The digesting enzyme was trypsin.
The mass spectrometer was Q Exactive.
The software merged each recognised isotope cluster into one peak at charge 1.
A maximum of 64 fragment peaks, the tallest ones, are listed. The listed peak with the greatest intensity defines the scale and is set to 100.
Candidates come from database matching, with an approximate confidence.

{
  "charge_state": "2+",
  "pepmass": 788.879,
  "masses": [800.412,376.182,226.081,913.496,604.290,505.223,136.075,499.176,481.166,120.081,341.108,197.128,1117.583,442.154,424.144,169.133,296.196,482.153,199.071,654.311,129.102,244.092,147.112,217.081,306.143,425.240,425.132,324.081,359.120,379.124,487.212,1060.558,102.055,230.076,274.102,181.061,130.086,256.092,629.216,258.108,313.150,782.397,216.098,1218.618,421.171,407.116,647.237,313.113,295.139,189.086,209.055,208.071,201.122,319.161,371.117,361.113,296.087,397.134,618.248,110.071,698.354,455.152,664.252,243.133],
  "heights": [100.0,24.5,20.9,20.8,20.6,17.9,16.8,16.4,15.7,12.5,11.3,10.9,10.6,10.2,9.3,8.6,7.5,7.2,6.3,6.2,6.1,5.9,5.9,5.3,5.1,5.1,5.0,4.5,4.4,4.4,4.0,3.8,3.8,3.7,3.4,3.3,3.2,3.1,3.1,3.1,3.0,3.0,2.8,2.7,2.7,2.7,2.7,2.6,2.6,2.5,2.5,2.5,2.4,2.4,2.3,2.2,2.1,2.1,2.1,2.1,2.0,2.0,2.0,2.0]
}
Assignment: ENDTGFIPVVEGD(+57.02)K
Chance of being right: 85%
Formula: C68H105N17O26 | Share of listed intensity explained: 77% | Cleavages seen: 11 of 13
What each peak is: 800.412 y7; 376.182 y3; 226.081 b2-H2O; 913.496 y8; 604.290 y5; 505.223 y4; 499.176 b5-H2O; 120.081 Imm-F; 341.108 b3-H2O; 197.128 PV internal; 1117.583 y10; 442.154 b4-H2O; 169.133 PV-CO internal; 296.196 PVV internal; 199.071 DT-H2O internal; 654.311 PVVEGD(+57.02) internal; 129.102 y1-H2O; 244.092 b2; 147.112 y1; 217.081 DT internal; 306.143 TGF internal; 425.240 PVVE internal; 359.120 b3; 487.212 y4-H2O; 1060.558 y9; 102.055 a1; 230.076 ND internal; 274.102 DTG internal; 130.086 y1-NH3; 256.092 DTG-H2O internal; 782.397 y7-H2O; 216.098 a2; 1218.618 y11; 421.171 DTGF internal; 189.086 DT-CO internal; 319.161 y2; 664.252 b6